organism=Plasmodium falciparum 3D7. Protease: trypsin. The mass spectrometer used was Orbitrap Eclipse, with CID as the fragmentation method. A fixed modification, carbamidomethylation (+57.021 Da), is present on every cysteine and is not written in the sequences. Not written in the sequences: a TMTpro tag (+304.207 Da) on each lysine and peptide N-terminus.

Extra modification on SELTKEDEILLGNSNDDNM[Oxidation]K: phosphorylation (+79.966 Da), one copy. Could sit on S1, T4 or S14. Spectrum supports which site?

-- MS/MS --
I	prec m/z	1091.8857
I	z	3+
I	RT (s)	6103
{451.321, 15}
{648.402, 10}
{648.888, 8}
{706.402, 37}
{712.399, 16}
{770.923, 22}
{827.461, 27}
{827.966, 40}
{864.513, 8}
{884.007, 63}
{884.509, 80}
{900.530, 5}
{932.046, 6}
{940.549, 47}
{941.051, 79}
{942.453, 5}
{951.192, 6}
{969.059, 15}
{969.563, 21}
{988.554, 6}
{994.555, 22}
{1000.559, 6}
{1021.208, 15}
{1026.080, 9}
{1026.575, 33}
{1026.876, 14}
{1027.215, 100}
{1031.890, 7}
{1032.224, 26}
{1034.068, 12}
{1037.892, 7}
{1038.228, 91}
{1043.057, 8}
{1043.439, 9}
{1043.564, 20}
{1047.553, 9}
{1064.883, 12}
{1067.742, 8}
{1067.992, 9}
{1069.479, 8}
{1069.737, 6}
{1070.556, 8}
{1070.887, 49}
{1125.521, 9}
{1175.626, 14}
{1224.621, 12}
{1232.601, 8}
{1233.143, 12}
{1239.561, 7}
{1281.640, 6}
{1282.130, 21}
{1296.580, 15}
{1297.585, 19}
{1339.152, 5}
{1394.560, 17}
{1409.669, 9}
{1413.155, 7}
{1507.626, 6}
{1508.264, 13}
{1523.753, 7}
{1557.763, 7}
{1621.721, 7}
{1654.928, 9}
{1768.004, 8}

S14 accounts for b7 2+ at 706.402, b10 2+ at 884.007 and b11 2+ at 940.549, which T4 cannot do. The ion evidence from b7 2+ at 706.402, b10 2+ at 884.007 and b11 2+ at 940.549 matches a modified S14 and not a modification on S1. S14 is the site: SELTKEDEILLGNS[Phospho]NDDNM[Oxidation]K.

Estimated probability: 0.99
What each peak is: 451.321 -> y1 | 648.402 -> y3-CH4SO | 648.888 -> b6 2+ | 706.402 -> b7 2+ | 712.399 -> y3 | 770.923 -> b8 2+ | 827.461 -> b9 2+ | 827.966 -> b9 2+ isotope | 884.007 -> b10 2+ | 884.509 -> b10 2+ isotope | 940.549 -> b11 2+ | 941.051 -> b11 2+ isotope | 942.453 -> y5 | 969.059 -> b12 2+ | 969.563 -> b12 2+ isotope | 1026.080 -> b13 2+ | 1070.556 -> p-CH4SO 3+ | 1125.521 -> y7-H3PO4 | 1239.561 -> y8-H3PO4 | 1281.640 -> b17 2+ | 1296.580 -> y9-H3PO4 | 1297.585 -> y9-H3PO4 isotope | 1394.560 -> y9 | 1409.669 -> y10-H3PO4